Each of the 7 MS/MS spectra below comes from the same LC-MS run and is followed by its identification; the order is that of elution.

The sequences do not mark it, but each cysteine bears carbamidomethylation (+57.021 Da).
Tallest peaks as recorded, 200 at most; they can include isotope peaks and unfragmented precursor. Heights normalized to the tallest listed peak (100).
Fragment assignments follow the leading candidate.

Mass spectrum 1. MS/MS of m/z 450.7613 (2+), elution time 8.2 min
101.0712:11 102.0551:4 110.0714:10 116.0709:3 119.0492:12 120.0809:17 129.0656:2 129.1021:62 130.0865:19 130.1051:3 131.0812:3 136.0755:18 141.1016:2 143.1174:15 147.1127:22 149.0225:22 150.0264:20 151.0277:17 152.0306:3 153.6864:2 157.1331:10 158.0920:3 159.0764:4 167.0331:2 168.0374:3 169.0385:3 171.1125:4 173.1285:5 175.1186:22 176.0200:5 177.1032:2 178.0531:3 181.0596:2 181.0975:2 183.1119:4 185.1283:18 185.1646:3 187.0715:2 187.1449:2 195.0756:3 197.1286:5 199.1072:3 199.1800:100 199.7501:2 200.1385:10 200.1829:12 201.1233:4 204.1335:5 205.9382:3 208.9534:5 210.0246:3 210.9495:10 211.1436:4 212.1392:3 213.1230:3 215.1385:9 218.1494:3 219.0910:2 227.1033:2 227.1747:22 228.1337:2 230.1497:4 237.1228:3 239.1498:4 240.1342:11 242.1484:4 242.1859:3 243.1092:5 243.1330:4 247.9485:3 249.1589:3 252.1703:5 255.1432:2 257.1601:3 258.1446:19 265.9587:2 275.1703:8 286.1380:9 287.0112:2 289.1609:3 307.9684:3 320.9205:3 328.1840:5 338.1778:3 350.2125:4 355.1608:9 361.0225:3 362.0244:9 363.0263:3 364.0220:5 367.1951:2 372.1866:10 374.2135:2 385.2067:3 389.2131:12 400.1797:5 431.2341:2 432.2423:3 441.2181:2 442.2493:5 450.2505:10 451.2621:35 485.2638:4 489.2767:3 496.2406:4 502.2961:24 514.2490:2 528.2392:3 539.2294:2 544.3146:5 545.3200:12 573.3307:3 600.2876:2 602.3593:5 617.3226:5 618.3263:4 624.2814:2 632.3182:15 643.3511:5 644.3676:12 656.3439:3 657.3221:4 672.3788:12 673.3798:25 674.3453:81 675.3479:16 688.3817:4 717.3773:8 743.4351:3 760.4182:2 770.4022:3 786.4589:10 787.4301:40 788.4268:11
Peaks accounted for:
mz,ion
147.1127,y1 +K
275.1703,y2 +Q
389.2131,y3 +N
502.2961,y4 +L
617.3226,y5 +D
674.3453,y6 +G
787.4301,y7 +L
227.1747,b2 +IL
129.1021,y1-H2O
130.0865,y1-NH3
257.1601,y2-H2O
258.1446,y2-NH3
372.1866,y3-NH3
657.3221,y6-NH3
770.4022,y7-NH3
199.1800,a2
442.2493,parent-NH3^2
286.1380,internal LGD
400.1797,internal GDLN
101.0712,Imm-Q
130.1051,y1-H2O 13C
200.1829,a2 13C
675.3479,y6 13C
788.4268,y7 13C
Ranking: {"ILGDLNQK": 0.99}
Formula: C39H69N11O13 | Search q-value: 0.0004 | Observed mass: 899.508 Da | Residues whose order the peaks leave open: none

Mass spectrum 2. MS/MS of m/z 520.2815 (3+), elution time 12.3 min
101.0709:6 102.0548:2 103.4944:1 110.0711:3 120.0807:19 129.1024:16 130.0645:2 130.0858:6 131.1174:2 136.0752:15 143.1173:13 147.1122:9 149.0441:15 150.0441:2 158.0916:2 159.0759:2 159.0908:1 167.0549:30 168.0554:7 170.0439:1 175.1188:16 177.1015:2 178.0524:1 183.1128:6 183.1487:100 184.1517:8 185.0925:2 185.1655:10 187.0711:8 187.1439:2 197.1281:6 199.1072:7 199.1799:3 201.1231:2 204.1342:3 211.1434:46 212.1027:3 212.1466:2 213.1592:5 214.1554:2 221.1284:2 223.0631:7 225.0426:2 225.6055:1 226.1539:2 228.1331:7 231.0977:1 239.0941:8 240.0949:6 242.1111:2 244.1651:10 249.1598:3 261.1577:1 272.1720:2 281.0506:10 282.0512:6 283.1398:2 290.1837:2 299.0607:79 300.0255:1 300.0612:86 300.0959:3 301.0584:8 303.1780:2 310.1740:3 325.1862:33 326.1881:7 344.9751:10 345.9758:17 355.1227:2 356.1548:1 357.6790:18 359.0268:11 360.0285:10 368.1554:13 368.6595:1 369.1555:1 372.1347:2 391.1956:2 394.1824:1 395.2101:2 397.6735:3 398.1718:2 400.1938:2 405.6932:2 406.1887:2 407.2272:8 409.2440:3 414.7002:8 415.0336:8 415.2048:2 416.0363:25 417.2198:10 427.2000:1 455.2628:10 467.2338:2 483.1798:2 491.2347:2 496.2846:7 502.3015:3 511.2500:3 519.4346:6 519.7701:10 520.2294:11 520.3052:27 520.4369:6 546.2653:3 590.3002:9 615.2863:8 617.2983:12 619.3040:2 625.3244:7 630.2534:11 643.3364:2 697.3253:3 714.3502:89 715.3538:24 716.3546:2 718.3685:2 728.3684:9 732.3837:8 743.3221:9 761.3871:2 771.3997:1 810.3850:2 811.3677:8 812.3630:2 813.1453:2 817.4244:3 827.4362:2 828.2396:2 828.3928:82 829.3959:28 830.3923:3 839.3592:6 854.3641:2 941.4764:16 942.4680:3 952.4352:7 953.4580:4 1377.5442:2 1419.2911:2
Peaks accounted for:
mz,ion
147.1122,y1 +K
244.1651,y2 +P
455.2628,y4 +PN
228.1331,y4^2
615.2863,y5 +C
728.3684,y6 +L
827.4362,y7 +V
391.1956,b3 +FKD
619.3040,b5 +EV
732.3837,b6 +L
129.1024,y1-H2O
130.0858,y1-NH3
226.1539,y2-H2O
407.2272,b7-H2O^2
102.0548,Imm-E
120.0807,Imm-F
Ranking: {"FKDEVLVLCPNPK": 0.90}
Formula: C71H115N17O20S | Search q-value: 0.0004 | From protein: Ras-interacting protein RIP3 (ripA, Q9Y0C9) | Protein positions: 505-517 | Observed mass: 1557.823 Da | Residues whose order the peaks leave open: F1-D3, E4-V5, P10-N11

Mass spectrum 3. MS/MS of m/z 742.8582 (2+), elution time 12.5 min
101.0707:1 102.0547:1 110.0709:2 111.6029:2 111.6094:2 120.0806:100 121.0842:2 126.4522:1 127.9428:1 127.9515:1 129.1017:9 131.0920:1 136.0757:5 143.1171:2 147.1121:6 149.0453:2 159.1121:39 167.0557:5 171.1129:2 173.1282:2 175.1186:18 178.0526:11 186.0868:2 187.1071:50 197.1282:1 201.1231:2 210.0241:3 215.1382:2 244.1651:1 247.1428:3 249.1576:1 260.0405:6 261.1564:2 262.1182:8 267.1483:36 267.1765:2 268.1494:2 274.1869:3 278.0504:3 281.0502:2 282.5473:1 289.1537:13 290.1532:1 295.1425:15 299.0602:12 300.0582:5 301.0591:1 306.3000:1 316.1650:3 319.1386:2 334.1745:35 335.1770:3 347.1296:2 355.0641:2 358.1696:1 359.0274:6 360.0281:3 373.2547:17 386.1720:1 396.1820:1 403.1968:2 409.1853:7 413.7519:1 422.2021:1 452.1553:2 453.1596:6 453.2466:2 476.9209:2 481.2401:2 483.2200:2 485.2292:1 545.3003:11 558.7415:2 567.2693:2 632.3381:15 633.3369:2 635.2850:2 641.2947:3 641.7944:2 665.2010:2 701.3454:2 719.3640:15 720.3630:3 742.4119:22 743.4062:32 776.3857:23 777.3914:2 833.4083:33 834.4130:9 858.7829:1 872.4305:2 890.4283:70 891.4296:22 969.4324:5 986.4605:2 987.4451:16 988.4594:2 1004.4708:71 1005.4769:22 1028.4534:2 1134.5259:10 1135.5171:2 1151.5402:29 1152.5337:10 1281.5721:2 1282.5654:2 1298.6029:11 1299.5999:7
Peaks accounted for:
mz,ion
175.1186,y1 +R
274.1869,y2 +V
373.2547,y3 +V
545.3003,y5 +GD
632.3381,y6 +S
719.3640,y7 +S
776.3857,y8 +G
833.4083,y9 +G
890.4283,y10 +G
1004.4708,y11 +N
1151.5402,y12 +F
1298.6029,y13 +F
187.1071,b2 +SV
334.1745,b3 +F
481.2401,b4 +F
986.4605,y11-H2O
987.4451,y11-NH3
567.2693,y12-H2O^2
1281.5721,y13-NH3
641.2947,y13-NH3^2
316.1650,b3-H2O
635.2850,b6-NH3
159.1121,a2
453.2466,a4
247.1428,internal VF
262.1182,internal FN
267.1483,internal FF-CO
295.1425,internal FF
319.1386,internal FNG
409.1853,internal FFN
120.0806,Imm-F
121.0842,Imm-F 13C
268.1494,internal FF-CO 13C
335.1770,b3 13C
633.3369,y6 13C
641.7944,y13-NH3^2 13C
720.3630,y7 13C
777.3914,y8 13C
834.4130,y9 13C
891.4296,y10 13C
1005.4769,y11 13C
1152.5337,y12 13C
1282.5654,y13-NH3 13C
1299.5999,y13 13C
Ranking: {"SVFFNGGGSSGDVVR": 0.99}
Formula: C64H97N19O22 | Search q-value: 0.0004 | From protein: Putative bifunctional amine oxidase DDB_G0291301 (DDB_G0291301, Q54EW2) | Protein positions: 40-54 | Observed mass: 1483.702 Da | Residues whose order the peaks leave open: S1-V2, G11-D12

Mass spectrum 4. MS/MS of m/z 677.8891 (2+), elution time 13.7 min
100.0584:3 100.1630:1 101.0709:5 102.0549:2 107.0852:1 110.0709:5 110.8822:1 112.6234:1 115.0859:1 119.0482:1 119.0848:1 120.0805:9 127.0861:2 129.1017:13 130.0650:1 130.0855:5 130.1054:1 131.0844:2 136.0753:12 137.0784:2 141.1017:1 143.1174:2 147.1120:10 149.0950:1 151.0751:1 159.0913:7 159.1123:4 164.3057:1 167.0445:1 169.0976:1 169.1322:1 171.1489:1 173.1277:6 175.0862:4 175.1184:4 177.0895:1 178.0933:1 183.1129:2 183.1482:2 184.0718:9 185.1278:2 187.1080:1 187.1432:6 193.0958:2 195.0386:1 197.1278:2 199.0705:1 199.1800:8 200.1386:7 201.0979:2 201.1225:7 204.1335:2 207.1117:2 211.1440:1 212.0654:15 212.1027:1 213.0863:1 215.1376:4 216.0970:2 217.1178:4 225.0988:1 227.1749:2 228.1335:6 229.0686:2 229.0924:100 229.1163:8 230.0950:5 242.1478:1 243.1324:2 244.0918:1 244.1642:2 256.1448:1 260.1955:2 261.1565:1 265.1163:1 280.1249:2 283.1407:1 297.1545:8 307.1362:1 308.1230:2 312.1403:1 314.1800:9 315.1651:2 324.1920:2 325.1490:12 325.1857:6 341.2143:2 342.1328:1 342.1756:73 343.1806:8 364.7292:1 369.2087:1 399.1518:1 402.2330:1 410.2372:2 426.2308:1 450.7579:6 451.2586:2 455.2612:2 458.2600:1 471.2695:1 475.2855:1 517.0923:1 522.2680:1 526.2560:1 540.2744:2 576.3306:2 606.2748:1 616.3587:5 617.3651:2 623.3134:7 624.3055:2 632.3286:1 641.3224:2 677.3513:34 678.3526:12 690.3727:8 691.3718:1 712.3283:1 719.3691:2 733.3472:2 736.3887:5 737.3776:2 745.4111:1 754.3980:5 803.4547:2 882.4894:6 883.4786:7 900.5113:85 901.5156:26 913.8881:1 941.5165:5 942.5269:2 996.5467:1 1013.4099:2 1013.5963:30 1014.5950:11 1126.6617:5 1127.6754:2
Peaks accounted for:
mz,ion
147.1120,y1 +K
260.1955,y2 +I
475.2855,y4 +NT
576.3306,y5 +T
690.3727,y6 +N
803.4547,y7 +L
402.2330,y7^2
900.5113,y8 +P
450.7579,y8^2
1013.5963,y9 +L
229.0924,b2 +NN
342.1756,b3 +I
455.2612,b4 +L
129.1017,y1-H2O
130.0855,y1-NH3
458.2600,y4-NH3
882.4894,y8-H2O
883.4786,y8-NH3
212.0654,b2-NH3
325.1490,b3-NH3
201.0979,a2
314.1800,a3
183.1482,internal LP-CO
187.1432,internal TI-CO
197.1278,internal TI-H2O
199.1800,internal IL-CO
200.1386,internal NI-CO
211.1440,internal LP
215.1376,internal TI
216.0970,internal NT
227.1749,internal IL
228.1335,internal NI
325.1857,internal PLN
341.2143,internal NIL
426.2308,internal PLNT
540.2744,internal PLNTN
641.3224,internal PLNTNT
130.1054,y1-H2O 13C
230.0950,b2 13C
343.1806,b3 13C
451.2586,y8^2 13C
691.3718,y6 13C
901.5156,y8 13C
1014.5950,y9 13C
Ranking: {"NNILPLNTNTIK": 0.99}
Formula: C59H103N17O19 | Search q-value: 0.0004 | From protein: Lysosomal beta glucosidase (gluA, Q23892) | Protein positions: 477-488 | Observed mass: 1353.764 Da | Residues whose order the peaks leave open: N9-T10

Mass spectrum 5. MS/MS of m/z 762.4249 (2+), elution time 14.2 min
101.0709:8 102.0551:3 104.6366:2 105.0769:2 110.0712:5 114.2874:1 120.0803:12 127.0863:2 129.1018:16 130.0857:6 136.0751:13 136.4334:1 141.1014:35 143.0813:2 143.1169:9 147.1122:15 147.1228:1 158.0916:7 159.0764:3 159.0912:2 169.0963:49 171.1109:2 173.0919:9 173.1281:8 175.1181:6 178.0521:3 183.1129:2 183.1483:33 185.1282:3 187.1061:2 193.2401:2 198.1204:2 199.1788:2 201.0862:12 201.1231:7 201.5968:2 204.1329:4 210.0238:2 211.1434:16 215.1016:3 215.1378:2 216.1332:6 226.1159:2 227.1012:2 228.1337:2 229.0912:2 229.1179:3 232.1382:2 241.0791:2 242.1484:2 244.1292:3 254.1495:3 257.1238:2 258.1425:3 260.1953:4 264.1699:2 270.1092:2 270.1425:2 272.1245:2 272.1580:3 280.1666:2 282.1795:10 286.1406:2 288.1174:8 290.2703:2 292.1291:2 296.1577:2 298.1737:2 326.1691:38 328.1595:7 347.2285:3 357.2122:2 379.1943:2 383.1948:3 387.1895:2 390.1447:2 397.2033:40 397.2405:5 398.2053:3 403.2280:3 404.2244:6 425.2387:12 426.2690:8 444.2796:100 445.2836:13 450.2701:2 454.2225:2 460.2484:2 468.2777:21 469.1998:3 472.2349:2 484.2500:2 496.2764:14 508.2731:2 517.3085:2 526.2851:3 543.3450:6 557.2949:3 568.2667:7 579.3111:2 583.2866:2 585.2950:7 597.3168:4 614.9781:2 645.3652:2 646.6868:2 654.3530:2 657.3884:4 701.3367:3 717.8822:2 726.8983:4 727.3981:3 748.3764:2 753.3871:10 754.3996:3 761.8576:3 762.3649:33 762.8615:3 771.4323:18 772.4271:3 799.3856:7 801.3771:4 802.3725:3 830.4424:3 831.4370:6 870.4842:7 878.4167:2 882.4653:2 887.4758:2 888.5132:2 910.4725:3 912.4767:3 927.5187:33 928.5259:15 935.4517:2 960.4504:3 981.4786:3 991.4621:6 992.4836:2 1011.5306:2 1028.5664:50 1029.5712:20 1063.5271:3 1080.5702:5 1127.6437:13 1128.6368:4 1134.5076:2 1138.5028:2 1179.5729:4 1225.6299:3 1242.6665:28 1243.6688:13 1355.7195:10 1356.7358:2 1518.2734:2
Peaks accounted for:
mz,ion
147.1122,y1 +K
260.1953,y2 +I
347.2285,y3 +S
444.2796,y4 +P
543.3450,y5 +V
657.3884,y6 +N
771.4323,y7 +N
870.4842,y8 +V
927.5187,y9 +G
1028.5664,y10 +T
1127.6437,y11 +V
1242.6665,y12 +D
726.8983,y14^2 +PI
169.0963,b2 +AP
282.1795,b3 +I
397.2033,b4 +D
496.2764,b5 +V
597.3168,b6 +T
654.3530,b7 +G
981.4786,b10 +VNN
1080.5702,b11 +V
129.1018,y1-H2O
130.0857,y1-NH3
426.2690,y4-H2O
754.3996,y7-NH3
1011.5306,y10-NH3
1225.6299,y12-NH3
264.1699,b3-H2O
379.1943,b4-H2O
579.3111,b6-H2O
1063.5271,b11-NH3
141.1014,a2
468.2777,a5
159.0764,internal TG
173.1281,internal VT-CO
183.1129,internal VT-H2O
183.1483,internal PI-CO
187.1061,internal DV-CO
201.1231,internal VT
211.1434,internal PI
215.1016,internal DV
229.0912,internal NN
229.1179,internal ID
258.1425,internal VTG
280.1666,internal PSI-H2O
298.1737,internal PSI
326.1691,internal PID
328.1595,internal VNN
357.2122,internal VTGV
397.2405,internal VPSI
425.2387,internal PIDV
526.2851,internal PIDVT
398.2053,b4 13C
445.2836,y4 13C
727.3981,y14^2 13C
928.5259,y9 13C
1029.5712,y10 13C
1243.6688,y12 13C
Ranking: {"APIDVTGVNNVPSIK": 0.99}
Formula: C67H114N18O22 | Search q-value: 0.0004 | From protein: Probable ATP-dependent RNA helicase ddx27 (ddx27, Q54TJ4) | Protein positions: 652-666 | Observed mass: 1522.835 Da | Residues whose order the peaks leave open: none

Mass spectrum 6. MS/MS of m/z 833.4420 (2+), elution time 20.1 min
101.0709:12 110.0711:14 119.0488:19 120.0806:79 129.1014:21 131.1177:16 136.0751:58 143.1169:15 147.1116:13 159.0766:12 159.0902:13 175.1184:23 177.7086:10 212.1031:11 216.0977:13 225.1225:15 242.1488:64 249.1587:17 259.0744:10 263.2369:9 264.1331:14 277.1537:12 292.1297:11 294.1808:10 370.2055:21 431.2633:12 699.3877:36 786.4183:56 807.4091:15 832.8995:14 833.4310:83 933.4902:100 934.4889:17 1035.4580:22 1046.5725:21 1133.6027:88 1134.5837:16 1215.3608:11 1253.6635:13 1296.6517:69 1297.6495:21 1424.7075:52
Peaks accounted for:
mz,ion
175.1184,y1 +R
699.3877,y5
786.4183,y6 +S
933.4902,y7 +F
1046.5725,y8 +I
1133.6027,y9 +S
1296.6517,y10 +Y
1424.7075,y11 +Q
242.1488,b2 +LQ
370.2055,b3 +Q
225.1225,b2-NH3
833.4310,parent^2
264.1331,internal QY-CO
292.1297,internal QY
101.0709,Imm-Q
120.0806,Imm-F
136.0751,Imm-Y
159.0902,Imm-W
934.4889,y7 13C
1297.6495,y10 13C
Ranking: {"LQQYSIFSPWQIR": 0.99}
Formula: C79H116N20O20 | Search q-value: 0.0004 | From protein: TSET complex member tstB (tstB, Q54TB8) | Protein positions: 752-764 | Observed mass: 1664.869 Da | Residues whose order the peaks leave open: L1-Q2, P9-I12

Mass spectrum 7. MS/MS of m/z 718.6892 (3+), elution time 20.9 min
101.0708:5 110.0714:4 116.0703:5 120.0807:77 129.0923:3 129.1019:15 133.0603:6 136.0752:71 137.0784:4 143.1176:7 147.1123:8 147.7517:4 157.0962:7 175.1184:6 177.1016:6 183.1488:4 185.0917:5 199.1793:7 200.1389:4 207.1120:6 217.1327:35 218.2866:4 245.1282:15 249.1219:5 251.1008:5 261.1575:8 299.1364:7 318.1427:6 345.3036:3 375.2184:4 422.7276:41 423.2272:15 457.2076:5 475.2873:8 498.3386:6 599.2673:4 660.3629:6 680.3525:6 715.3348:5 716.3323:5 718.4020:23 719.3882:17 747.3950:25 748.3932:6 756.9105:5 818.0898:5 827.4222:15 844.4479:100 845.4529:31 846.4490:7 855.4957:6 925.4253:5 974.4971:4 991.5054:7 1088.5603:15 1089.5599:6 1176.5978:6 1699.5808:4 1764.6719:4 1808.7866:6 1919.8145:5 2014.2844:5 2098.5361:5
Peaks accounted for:
mz,ion
147.1123,y1 +K
475.2873,y5
660.3629,y7 +NA
747.3950,y8 +S
844.4479,y9 +P
422.7276,y9^2
991.5054,y10 +F
1088.5603,y11 +P
129.1019,y1-H2O
827.4222,y9-NH3
974.4971,y10-NH3
318.1427,b3-H2O
207.1120,a2
157.0962,internal SP-CO
185.0917,internal SP
217.1327,internal PF-CO
245.1282,internal PF
249.1219,internal TF
251.1008,internal YS
261.1575,internal FL
120.0807,Imm-F
136.0752,Imm-Y
137.0784,Imm-Y 13C
423.2272,y9^2 13C
748.3932,y8 13C
845.4529,y9 13C
846.4490,y9 13C2
1089.5599,y11 13C
Ranking: {"FSTFLGYYSPFPSNAGSALK": 0.90}
Formula: C103H144N22O29 | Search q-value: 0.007 | From protein: Glycoprotein 130 (gp130, Q95US4) | Protein positions: 193-212 | Observed mass: 2153.046 Da | Residues whose order the peaks leave open: F1-S9, N14-A15, G16-L19

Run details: Species listed for the study: Dictyostelium discoideum and Salmonella enterica subsp. enterica serovar Typhimurium str. 14028S. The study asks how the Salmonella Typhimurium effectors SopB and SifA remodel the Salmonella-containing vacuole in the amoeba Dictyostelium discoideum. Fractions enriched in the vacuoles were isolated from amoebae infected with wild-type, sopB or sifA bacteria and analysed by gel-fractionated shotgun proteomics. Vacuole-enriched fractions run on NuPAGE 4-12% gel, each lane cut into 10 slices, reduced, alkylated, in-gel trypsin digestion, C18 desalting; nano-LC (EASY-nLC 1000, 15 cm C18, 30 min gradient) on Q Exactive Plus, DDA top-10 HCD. The protein sample was treated with trypsin for digestion. Fragmentation = HCD.